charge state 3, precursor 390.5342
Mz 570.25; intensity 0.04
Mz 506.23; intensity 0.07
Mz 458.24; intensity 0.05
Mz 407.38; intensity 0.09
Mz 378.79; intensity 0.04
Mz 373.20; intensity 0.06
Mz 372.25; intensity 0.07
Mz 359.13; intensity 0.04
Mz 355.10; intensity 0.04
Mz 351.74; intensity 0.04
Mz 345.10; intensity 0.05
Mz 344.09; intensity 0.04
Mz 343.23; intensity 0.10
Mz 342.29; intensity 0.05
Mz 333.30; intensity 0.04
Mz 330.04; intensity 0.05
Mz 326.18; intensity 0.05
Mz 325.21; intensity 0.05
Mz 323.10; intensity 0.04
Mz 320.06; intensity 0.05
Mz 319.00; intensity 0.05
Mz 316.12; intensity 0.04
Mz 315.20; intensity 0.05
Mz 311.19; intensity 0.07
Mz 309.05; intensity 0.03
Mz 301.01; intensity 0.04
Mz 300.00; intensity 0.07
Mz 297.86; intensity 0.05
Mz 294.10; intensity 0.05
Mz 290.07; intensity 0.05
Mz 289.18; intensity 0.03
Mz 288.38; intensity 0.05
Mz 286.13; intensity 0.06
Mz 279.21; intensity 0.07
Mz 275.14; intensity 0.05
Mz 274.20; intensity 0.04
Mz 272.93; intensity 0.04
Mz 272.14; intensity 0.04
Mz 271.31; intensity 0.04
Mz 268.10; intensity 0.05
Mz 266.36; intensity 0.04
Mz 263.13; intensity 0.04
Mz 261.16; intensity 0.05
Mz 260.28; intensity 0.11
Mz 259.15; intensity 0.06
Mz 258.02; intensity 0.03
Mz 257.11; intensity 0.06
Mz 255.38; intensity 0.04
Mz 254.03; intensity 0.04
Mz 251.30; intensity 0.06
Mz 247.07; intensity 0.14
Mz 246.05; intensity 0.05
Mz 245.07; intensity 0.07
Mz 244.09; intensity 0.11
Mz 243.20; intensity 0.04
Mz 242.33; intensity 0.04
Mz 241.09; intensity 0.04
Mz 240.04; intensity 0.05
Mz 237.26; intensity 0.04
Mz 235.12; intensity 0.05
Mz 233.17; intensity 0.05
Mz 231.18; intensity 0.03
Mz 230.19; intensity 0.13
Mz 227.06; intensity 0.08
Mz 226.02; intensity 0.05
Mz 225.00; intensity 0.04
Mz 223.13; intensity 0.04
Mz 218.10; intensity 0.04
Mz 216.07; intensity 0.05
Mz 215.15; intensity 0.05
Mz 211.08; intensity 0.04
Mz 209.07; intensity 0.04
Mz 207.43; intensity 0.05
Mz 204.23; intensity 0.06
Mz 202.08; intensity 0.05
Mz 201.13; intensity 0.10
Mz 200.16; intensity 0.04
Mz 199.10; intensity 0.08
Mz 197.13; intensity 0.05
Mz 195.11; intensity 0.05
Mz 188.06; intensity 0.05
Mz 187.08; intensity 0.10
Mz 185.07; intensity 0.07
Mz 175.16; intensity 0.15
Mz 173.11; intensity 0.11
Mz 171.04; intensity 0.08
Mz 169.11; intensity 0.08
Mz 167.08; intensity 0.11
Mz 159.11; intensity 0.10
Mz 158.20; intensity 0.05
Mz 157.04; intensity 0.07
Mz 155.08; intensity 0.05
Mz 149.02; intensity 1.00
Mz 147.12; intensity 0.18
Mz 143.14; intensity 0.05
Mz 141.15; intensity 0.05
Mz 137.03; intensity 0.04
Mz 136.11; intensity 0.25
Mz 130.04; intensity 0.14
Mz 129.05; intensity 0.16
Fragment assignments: 129.05 y1-H2O+ | 136.11 Y immonium | 147.12 y1+ | 227.06 b2-NH3+ | 244.09 b2+ | 260.28 y2+ | 343.23 b3+ | 407.38 y3+ | 458.24 b4+
Candidates, best first:
- KDVDAAYM[+15.9949]IK [confident]
Modified residues: oxidation on M8 | Formula: C51H84N12O17S | Monoisotopic mass: 1168.5798 Da | Mass error: +0.8 ppm | Share of listed intensity explained: 16% | Protein match: Keratin, type II cytoskeletal 4 (Krt4, P07744) | Organism: Mus musculus | Neutral mass: 1168.581 Da | Order not shown by the fragments: K1-D2, A5-Y7

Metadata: The biological source of the sample is Mus musculus. These spectra were measured on Orbitrap Fusion Lumos. Fragment tolerance: 0.5 m/z.